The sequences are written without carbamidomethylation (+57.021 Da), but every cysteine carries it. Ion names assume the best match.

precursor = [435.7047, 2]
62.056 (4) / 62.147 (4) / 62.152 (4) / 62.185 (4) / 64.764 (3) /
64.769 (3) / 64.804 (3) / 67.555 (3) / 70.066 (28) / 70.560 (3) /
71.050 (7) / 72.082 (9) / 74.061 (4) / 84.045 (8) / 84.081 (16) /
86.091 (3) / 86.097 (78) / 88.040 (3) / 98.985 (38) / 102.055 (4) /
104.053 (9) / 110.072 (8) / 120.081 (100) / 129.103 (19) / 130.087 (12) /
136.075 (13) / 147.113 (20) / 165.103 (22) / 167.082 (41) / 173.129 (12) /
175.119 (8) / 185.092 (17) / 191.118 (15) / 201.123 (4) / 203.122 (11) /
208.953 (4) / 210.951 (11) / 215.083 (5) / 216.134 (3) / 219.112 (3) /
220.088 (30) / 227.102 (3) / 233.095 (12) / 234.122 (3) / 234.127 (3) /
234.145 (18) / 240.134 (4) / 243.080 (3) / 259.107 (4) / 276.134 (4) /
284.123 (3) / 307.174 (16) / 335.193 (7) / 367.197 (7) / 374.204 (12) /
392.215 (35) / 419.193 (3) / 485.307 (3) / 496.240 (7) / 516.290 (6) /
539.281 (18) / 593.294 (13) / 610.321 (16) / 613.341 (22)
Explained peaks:
147.11: y1
234.15: y2
335.19: y3
392.22: y4
539.28: y5
610.32: y6
129.10: y1-H2O
130.09: y1-NH3
216.13: y2-H2O
374.20: y4-H2O
593.29: y6-NH3
243.08: b2-H2O
102.06: a1
233.10: a2
276.13: internal AFG
74.06: Imm-T
84.05: Imm-E-H2O
84.08: Imm-K-NH3
104.05: Imm-M
120.08: Imm-F
Peptide candidates:
1. EMAFGTSK [0.99]
Mods: none; Molecular formula: C37H59N9O13S; Theoretical neutral mass: 869.3953 Da; Precursor mass error: -0.5 ppm; Matched intensity: 41%; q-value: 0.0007

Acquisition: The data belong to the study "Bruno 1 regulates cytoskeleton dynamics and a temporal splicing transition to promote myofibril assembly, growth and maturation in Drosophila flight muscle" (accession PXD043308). The sample was sourced from Drosophila melanogaster. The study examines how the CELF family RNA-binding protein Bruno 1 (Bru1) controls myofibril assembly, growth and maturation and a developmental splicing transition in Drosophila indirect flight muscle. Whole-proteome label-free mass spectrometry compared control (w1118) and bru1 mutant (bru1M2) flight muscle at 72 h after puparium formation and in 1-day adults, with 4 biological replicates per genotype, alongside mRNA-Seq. The digesting enzyme was trypsin. Mass spectrometer: Q Exactive HF. Fragmentation method: HCD.